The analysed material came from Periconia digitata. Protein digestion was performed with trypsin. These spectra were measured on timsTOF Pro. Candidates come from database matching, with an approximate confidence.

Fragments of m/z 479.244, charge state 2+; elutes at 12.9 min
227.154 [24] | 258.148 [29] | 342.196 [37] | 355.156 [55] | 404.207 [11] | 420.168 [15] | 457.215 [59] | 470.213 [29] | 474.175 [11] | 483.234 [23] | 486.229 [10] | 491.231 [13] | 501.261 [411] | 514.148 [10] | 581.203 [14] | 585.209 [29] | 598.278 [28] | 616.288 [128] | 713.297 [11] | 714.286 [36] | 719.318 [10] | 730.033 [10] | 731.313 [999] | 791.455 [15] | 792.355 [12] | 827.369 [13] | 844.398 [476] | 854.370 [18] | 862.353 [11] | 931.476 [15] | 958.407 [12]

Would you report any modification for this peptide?
No, nothing to report.

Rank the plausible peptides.
LLDDPEQK (0.99)

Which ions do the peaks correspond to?
ion	m/z
y3+	404.207
y4+	501.261
y5+	616.288
y6+	731.313
y7+	844.398
b3+	342.196
y5-H2O+	598.278
y6-H2O+	713.297
y6-NH3+	714.286
y7-NH3+	827.369
PEQ internal	355.156